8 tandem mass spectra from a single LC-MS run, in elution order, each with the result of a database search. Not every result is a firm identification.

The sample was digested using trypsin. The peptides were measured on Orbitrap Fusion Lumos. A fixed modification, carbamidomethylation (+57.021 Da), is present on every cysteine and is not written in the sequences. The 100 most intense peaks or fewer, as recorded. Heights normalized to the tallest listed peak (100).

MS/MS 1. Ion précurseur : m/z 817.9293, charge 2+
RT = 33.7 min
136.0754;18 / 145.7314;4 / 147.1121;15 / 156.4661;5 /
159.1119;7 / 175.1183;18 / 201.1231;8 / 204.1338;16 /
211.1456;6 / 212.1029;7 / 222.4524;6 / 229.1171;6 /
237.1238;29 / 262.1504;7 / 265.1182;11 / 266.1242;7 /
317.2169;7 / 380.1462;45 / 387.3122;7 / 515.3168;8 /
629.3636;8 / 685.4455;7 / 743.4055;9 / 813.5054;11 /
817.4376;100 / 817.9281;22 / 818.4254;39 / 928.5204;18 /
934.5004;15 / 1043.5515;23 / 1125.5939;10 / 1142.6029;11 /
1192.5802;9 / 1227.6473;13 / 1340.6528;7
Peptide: TYDLVDGKNNPTLGK
Confidence in the match: probable
Backbone bonds with an ion: 11 of 14
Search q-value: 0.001
Order taken from the database: T1-Y2, G7-K8, P11-T12
What each peak is:
147.11  y1
204.13  y2
317.22  y3
515.32  y5
629.36  y6
743.41  y7
928.52  y9
1043.55  y10
1142.60  y11
265.12  b2
380.15  b3
1125.59  y11-NH3
237.12  a2
817.93  parent^2+
201.12  internal DL-CO
212.10  internal NP
229.12  internal DL
136.08  Imm-Y
818.43  parent^2+ 13C

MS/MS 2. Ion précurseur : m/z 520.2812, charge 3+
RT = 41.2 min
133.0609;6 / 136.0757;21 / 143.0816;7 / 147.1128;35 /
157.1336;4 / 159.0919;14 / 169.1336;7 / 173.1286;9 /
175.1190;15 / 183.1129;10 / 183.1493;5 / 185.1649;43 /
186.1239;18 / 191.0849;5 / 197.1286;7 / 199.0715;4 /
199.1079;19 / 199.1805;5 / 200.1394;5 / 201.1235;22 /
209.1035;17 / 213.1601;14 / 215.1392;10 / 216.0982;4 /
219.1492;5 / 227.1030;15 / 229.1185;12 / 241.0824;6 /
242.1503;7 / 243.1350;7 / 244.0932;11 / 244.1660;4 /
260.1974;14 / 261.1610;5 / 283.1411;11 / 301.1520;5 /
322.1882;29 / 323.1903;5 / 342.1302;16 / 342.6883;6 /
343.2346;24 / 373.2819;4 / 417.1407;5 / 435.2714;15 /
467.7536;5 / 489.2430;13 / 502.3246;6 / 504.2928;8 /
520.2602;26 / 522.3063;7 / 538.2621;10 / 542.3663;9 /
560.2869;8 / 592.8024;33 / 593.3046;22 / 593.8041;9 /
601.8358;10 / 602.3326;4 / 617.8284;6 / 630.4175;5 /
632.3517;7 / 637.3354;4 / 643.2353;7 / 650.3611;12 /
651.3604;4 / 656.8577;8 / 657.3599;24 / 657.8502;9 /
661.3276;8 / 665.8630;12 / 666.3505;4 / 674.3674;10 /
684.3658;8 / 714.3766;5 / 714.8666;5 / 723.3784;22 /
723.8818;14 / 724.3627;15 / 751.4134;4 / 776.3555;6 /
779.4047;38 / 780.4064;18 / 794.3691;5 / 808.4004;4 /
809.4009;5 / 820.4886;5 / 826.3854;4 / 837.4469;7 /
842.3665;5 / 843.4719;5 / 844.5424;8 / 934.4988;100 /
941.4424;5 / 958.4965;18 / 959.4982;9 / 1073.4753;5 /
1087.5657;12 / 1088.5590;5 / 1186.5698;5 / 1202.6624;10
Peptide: LDQDNETLKEILK
Confidence in the match: confident
Backbone bonds with an ion: 8 of 12
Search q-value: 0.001
Order taken from the database: D4-L8
What each peak is:
147.11  y1
260.20  y2
373.28  y3
502.32  y4
630.42  y5
1202.66  y10
601.84  y10^2+
665.86  y11^2+
723.38  y12^2+
229.12  b2
1186.57  b10
656.86  y11-H2O^2+
714.38  y12-H2O^2+
714.87  y12-NH3^2+
201.12  a2
343.23  internal TLK
602.33  y10^2+ 13C
723.88  y12^2+ 13C

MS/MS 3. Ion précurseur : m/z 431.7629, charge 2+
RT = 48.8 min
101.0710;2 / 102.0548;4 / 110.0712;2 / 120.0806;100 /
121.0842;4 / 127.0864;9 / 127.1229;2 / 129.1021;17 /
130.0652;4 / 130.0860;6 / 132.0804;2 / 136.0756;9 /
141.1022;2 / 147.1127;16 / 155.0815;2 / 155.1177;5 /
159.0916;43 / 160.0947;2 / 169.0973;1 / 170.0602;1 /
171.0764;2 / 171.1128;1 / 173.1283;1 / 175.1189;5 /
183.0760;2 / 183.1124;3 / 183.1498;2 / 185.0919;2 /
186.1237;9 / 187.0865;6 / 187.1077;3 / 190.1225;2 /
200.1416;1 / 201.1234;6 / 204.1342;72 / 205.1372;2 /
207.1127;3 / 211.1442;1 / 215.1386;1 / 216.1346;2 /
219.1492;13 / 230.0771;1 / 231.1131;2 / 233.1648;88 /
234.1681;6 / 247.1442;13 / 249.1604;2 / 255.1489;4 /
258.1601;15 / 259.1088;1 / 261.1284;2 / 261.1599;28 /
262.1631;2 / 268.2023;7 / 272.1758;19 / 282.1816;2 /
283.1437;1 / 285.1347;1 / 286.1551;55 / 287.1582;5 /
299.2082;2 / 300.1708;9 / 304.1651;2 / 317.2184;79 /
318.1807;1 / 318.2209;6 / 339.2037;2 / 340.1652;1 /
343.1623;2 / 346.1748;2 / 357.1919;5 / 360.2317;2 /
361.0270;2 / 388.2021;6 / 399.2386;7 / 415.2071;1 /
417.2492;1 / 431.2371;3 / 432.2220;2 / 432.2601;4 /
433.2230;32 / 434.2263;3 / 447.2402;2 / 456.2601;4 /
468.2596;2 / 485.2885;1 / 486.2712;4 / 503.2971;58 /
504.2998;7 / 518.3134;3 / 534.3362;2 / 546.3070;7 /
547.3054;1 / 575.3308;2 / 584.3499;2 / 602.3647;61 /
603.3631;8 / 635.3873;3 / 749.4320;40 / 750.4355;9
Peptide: LFVWIGK
Confidence in the match: possible
Alternatives: IFVWIGK, possible
The I/L forms fit the peaks equally well.
What each peak is, assuming the first:
147.11  y1
204.13  y2
317.22  y3
503.30  y4
602.36  y5
749.43  y6
261.16  b2
360.23  b3
546.31  b4
129.10  y1-H2O
130.09  y1-NH3
186.12  y2-H2O
187.11  y2-NH3
299.21  y3-H2O
485.29  y4-H2O
486.27  y4-NH3
233.16  a2
518.31  a4
171.11  internal IG
219.15  internal FV-CO
247.14  internal FV
258.16  internal VW-CO
272.18  internal WI-CO
286.16  internal VW
300.17  internal WI
357.19  internal WIG
399.24  internal VWI
433.22  internal FVW
456.26  internal VWIG
120.08  Imm-F
159.09  Imm-W
121.08  Imm-F 13C
160.09  Imm-W 13C
205.14  y2 13C
234.17  a2 13C
262.16  b2 13C
287.16  internal VW 13C
318.22  y3 13C
434.23  internal FVW 13C
504.30  y4 13C
547.31  b4 13C
603.36  y5 13C
750.44  y6 13C

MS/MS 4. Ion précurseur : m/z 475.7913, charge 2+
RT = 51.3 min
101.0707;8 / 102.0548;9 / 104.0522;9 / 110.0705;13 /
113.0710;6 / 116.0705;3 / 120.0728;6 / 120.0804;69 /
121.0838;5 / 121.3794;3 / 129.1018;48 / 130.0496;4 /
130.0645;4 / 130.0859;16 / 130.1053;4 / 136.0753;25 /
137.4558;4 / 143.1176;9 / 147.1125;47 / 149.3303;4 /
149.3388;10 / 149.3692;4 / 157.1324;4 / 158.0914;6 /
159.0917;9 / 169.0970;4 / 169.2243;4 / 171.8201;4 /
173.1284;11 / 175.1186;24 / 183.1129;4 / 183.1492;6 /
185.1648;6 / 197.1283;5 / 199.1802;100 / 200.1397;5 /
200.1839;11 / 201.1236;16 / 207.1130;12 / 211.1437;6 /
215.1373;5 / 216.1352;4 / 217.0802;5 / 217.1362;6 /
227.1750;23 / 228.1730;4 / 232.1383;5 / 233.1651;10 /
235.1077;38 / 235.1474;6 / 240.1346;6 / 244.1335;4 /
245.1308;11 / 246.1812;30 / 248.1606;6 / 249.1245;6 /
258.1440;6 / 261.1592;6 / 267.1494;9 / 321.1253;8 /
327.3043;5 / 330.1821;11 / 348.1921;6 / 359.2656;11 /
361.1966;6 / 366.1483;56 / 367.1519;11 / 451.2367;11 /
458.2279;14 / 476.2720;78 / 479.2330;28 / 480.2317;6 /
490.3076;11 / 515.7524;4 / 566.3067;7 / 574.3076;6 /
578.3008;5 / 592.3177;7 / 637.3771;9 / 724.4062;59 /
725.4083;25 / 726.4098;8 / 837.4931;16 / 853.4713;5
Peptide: LLSFMIVK
Confidence in the match: confident
Backbone bonds with an ion: 7 of 7
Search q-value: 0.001
Order taken from the database: none
What each peak is:
147.11  y1
246.18  y2
359.27  y3
490.31  y4
637.38  y5
724.41  y6
837.49  y7
227.18  b2
592.32  b5
129.10  y1-H2O
130.09  y1-NH3
228.17  y2-H2O
574.31  b5-H2O
199.18  a2
173.13  internal LS-CO
183.11  internal LS-H2O
201.12  internal LS
207.11  internal SF-CO
217.14  internal MI-CO
235.11  internal SF
245.13  internal MI
330.18  internal LSF-H2O
348.19  internal LSF
366.15  internal SFM
479.23  internal LSFM
104.05  Imm-M
120.08  Imm-F
121.08  Imm-F 13C
200.18  a2 13C
367.15  internal SFM 13C
480.23  internal LSFM 13C
725.41  y6 13C
726.41  y6 13C2

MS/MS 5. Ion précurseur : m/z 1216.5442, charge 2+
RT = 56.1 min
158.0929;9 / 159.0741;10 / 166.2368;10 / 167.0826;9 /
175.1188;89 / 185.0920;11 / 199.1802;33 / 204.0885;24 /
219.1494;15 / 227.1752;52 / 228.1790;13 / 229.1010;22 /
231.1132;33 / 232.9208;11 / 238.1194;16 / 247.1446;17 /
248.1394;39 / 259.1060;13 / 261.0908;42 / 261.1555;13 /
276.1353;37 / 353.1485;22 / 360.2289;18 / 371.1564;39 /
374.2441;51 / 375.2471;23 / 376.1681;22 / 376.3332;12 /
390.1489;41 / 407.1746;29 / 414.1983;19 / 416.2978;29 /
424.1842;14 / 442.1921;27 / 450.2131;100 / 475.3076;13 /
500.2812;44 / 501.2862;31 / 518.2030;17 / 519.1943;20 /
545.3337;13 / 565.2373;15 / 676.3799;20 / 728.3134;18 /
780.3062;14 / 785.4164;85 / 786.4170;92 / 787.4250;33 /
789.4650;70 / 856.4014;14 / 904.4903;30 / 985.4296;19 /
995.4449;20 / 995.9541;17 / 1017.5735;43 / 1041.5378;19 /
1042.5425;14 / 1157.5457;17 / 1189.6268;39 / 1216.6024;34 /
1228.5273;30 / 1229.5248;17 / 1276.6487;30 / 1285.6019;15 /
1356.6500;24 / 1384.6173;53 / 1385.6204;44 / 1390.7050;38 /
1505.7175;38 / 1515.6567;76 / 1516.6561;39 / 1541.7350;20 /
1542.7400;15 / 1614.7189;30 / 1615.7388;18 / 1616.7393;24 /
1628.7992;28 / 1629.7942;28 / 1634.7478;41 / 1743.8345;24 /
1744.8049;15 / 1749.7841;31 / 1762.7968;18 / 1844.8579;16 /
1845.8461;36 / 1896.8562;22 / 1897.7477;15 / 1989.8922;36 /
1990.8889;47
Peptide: QFMEFDEDNSGDIDIMELKR
Confidence in the match: confident
Backbone bonds with an ion: 16 of 19
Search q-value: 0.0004
Order taken from the database: Q1-F2, G11-D12, L18-K19
What each peak is:
175.12  y1
416.30  y3
545.33  y4
676.38  y5
789.47  y6
904.49  y7
1017.57  y8
1189.63  y10
1276.65  y11
1390.71  y12
1505.72  y13
1634.75  y14
1749.78  y15
1896.86  y16
276.14  b2
407.17  b3
158.09  y1-NH3
1616.74  y14-H2O
259.11  b2-NH3
390.15  b3-NH3
518.20  b4-H2O
519.19  b4-NH3
780.31  b6-H2O
248.14  a2

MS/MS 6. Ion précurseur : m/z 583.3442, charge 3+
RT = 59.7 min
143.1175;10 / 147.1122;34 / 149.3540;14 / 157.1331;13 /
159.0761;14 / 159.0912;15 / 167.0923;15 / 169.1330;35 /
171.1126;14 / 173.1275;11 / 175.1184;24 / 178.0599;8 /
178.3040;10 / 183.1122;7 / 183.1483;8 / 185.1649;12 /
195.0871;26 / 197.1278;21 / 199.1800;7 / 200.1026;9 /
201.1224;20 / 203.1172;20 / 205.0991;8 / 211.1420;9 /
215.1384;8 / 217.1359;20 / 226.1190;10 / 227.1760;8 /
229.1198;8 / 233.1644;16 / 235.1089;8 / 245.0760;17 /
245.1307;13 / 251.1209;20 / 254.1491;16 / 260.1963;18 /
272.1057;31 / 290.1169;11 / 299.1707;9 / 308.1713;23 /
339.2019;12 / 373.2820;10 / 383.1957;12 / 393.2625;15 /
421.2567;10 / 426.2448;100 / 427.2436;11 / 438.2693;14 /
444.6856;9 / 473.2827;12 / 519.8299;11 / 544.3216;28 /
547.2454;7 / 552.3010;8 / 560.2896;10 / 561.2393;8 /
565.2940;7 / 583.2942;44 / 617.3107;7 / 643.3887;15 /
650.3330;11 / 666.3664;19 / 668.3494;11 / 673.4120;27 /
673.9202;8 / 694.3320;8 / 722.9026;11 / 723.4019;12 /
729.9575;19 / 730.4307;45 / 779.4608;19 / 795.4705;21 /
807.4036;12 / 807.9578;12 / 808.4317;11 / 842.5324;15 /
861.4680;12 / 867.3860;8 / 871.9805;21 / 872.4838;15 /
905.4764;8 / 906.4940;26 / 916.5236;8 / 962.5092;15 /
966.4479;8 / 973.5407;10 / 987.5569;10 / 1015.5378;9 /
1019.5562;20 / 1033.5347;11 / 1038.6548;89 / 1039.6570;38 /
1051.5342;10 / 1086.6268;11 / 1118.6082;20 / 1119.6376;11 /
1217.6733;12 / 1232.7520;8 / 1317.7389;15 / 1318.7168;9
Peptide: GTMLLGHPVADLAVILK
Confidence in the match: confident
Backbone bonds with an ion: 8 of 16
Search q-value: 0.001
Order taken from the database: G1-T2, L5-H7, P8-V9, A10-V14
What each peak is:
147.11  y1
260.20  y2
373.28  y3
842.53  y8
1038.65  y10
519.83  y10^2+
673.41  y13^2+
729.96  y14^2+
795.47  y15^2+
159.08  b2
290.12  b3
906.49  b9
272.11  b3-H2O
308.17  internal LGH
421.26  internal LLGH
1039.66  y10 13C

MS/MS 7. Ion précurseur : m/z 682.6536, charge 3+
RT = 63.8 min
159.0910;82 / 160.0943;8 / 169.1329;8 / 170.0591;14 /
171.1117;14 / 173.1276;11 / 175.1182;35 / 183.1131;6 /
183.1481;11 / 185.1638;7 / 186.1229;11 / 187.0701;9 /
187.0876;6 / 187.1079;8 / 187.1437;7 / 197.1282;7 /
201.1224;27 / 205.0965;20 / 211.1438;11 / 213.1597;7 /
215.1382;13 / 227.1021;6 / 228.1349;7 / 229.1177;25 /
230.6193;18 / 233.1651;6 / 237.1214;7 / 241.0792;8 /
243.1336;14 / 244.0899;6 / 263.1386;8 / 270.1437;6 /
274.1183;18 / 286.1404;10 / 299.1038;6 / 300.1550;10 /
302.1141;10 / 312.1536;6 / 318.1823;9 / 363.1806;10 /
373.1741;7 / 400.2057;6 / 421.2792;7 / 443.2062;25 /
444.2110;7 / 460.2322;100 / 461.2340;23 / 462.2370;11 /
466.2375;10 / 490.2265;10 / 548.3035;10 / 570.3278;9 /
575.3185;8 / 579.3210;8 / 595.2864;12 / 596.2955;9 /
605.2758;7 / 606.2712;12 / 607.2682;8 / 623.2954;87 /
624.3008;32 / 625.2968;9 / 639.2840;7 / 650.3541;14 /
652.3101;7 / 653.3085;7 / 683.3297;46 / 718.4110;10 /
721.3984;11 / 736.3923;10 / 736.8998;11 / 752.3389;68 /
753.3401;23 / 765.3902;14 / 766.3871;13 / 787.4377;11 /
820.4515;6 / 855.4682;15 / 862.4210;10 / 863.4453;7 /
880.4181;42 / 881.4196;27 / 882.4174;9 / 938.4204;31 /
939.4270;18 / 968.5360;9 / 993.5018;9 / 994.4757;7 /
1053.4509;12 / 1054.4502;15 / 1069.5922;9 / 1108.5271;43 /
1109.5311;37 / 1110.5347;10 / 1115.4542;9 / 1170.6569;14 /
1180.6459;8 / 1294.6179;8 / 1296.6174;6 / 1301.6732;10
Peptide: KFGFDGLDLDWEYPGMR
Confidence in the match: confident
Backbone bonds with an ion: 11 of 16
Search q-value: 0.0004
Order taken from the database: K1-D5, G15-M16
What each peak is:
175.12  y1
363.18  y3
460.23  y4
230.62  y4^2+
623.30  y5
312.15  y5^2+
752.34  y6
938.42  y7
1053.45  y8
595.29  b5
652.31  b6
765.39  b7
880.42  b8
993.50  b9
1108.53  b10
1294.62  b11
443.21  y4-NH3
606.27  y5-NH3
171.11  internal GL
201.12  internal LD-CO
205.10  internal FG
229.12  internal LD
274.12  internal DW-CO
286.14  internal DGL
302.11  internal DW
159.09  Imm-W
160.09  Imm-W 13C
444.21  y4-NH3 13C
461.23  y4 13C
462.24  y4 13C2
624.30  y5 13C
753.34  y6 13C
766.39  b7 13C
881.42  b8 13C
882.42  b8 13C2
939.43  y7 13C
1054.45  y8 13C
1109.53  b10 13C
1110.53  b10 13C2

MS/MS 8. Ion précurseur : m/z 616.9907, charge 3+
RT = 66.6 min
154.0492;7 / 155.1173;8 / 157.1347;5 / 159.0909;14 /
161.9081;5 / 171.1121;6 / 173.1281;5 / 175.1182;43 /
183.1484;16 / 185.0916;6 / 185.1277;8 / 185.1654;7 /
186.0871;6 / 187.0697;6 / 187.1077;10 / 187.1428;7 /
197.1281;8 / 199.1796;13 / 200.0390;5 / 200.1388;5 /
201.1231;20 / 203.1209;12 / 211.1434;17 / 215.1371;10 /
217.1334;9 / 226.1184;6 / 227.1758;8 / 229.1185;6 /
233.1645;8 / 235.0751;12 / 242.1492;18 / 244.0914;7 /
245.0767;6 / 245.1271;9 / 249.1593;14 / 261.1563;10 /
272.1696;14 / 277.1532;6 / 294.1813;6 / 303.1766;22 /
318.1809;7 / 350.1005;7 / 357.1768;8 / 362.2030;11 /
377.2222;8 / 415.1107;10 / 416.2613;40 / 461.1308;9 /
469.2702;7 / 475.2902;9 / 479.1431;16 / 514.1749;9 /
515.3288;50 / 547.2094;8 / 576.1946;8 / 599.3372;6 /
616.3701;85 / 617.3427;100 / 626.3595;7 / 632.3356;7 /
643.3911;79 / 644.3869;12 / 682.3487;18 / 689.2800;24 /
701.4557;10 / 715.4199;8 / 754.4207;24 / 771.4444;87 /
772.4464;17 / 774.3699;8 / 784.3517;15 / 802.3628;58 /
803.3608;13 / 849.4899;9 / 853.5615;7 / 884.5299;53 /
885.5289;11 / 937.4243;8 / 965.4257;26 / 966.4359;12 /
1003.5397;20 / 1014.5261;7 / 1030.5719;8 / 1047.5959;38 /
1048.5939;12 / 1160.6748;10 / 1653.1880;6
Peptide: SM(+15.99)DEPLLYLQQVLQR
Confidence in the match: confident
Backbone bonds with an ion: 13 of 14
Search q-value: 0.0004
Order taken from the database: S1-M2
What each peak is:
175.12  y1
303.18  y2
416.26  y3
515.33  y4
643.39  y5
771.44  y6
884.53  y7
1047.60  y8
1160.67  y9
235.08  b2
350.10  b3
479.14  b4
576.19  b5
689.28  b6
802.36  b7
965.43  b8
626.36  y5-NH3
754.42  y6-NH3
1030.57  y8-NH3
461.13  b4-H2O
784.35  b7-H2O
774.37  a7
183.15  internal PL-CO
199.18  internal LL-CO
211.14  internal PL
227.18  internal LL
242.15  internal LQ
245.08  internal DE
249.16  internal LY-CO
277.15  internal LY
772.45  y6 13C
803.36  b7 13C
885.53  y7 13C
966.44  b8 13C
1048.59  y8 13C